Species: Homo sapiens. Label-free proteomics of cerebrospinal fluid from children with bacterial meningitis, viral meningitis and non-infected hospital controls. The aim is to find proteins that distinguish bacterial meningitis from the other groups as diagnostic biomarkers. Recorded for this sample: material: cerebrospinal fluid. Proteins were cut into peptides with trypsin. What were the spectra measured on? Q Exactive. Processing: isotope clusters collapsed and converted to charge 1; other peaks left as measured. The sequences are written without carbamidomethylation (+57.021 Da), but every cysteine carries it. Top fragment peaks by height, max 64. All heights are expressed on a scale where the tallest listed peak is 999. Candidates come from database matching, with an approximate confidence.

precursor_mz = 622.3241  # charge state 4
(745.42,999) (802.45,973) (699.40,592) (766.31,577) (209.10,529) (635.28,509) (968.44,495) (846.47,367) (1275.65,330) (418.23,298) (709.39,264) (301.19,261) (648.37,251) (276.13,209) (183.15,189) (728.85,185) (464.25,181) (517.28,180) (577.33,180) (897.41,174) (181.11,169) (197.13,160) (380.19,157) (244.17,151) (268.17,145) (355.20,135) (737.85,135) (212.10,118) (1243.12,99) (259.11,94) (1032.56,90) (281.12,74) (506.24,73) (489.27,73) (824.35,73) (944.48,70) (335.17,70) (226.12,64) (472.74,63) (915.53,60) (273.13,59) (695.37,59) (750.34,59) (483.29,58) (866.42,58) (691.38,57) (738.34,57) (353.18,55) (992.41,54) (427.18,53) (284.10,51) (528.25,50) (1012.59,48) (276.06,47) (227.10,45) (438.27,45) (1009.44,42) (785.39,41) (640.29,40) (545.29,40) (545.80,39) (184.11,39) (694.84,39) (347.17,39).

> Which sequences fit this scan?
  HAPAEEMPEKPVASPLGPALYGPK: 0.99

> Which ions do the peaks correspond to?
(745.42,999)[y(7)] (802.45,973)[y(8)] (699.40,592)[unassigned] (766.31,577)[b(7)] (209.10,529)[b(2)] (635.28,509)[b(6)] (968.44,495)[unassigned] (846.47,367)[unassigned] (1275.65,330)[unassigned] (418.23,298)[unassigned] (709.39,264)[unassigned] (301.19,261)[y(3)] (648.37,251)[y(6)] (276.13,209)[unassigned] (183.15,189)[unassigned] (728.85,185)[b(14)-H2O^2+] (464.25,181)[y(4)] (517.28,180)[unassigned] (577.33,180)[y(5)] (897.41,174)[unassigned] (181.11,169)[a(2)] (197.13,160)[int. PV] (380.19,157)[unassigned] (244.17,151)[y(2)] (268.17,145)[int. PVA] (355.20,135)[int. PEK] (737.85,135)[b(14)^2+] (212.10,118)[unassigned] (1243.12,99)[unassigned] (259.11,94)[unassigned] (1032.56,90)[unassigned] (281.12,74)[unassigned] (506.24,73)[b(5)] (489.27,73)[unassigned] (824.35,73)[unassigned] (944.48,70)[unassigned] (335.17,70)[unassigned] (226.12,64)[int. GPA] (472.74,63)[unassigned] (915.53,60)[y(9)] (273.13,59)[unassigned] (695.37,59)[unassigned] (750.34,59)[unassigned] (483.29,58)[unassigned] (866.42,58)[unassigned] (691.38,57)[unassigned] (738.34,57)[unassigned] (353.18,55)[unassigned] (992.41,54)[b(9)] (427.18,53)[int. PAEE] (284.10,51)[unassigned] (528.25,50)[unassigned] (1012.59,48)[y(10)] (276.06,47)[unassigned] (227.10,45)[int. PE] (438.27,45)[unassigned] (1009.44,42)[unassigned] (785.39,41)[unassigned] (640.29,40)[unassigned] (545.29,40)[unassigned] (545.80,39)[unassigned] (184.11,39)[unassigned] (694.84,39)[unassigned] (347.17,39)[unassigned].

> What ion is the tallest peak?
m/z 745.42: y(7), the last 7 residues (PALYGPK), charge 1+.

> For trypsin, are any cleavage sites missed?
Count: 0.

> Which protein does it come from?
Proline-rich transmembrane protein 3 (PRRT3, Q5FWE3), residues 77 to 100.

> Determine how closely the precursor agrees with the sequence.
The theoretical value, m/z 622.3242, yields a relative error of -0.1 ppm.